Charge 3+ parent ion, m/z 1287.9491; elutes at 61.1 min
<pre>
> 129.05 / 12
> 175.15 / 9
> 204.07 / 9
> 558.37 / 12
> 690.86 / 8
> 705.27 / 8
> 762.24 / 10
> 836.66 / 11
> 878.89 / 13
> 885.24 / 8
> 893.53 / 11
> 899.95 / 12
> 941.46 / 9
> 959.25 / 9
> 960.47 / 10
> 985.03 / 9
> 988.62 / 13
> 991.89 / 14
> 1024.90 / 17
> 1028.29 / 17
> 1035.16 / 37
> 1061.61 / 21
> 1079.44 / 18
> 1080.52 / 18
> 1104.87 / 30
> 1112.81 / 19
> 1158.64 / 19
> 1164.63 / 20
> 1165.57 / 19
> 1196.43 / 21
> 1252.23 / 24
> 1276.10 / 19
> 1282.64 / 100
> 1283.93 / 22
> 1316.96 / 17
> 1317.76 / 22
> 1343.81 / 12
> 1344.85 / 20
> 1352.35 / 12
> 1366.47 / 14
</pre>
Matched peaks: 129.05 y1-H2O, 558.37 b6, 705.27 b7, 762.24 b8, 836.66 y7, 893.53 y16(2+), 960.47 b10-H2O, 1035.16 y19(2+), 1079.44 b11, 1164.63 y22(2+) or y10-NH3, 1196.43 b25(2+) or y36-H2O(3+), 1282.64 y11, 1343.81 y26(2+)
Sequences that fit: {"KEAGGDFGSETPALSSSGDSPVN(+0.98)SLSTTEDTYRVSLAK": 0.40, "KEAGGDFGSETPALSSSGDSPVNSLSTTEDTYRVSLAK picked at isotope +1": 0.25, "another sequence or form": 0.35}
The extra dalton could be deamidation or an isotope peak.
Measured neutral mass: 3860.825 Da

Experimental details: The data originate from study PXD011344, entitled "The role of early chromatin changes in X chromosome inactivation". In terms of species, the sample is from Mus musculus. Conditions of this sample: strain: TX1072 female embryonic stem cell line or derived clone; material: embryonic stem cell nuclear extract; extract: anti-FLAG immunoprecipitation, on-bead digest. The enzyme used for digestion was trypsin. Precursors were fragmented using HCD; instrument: Orbitrap Fusion. Fragment tolerance: 0.5 m/z.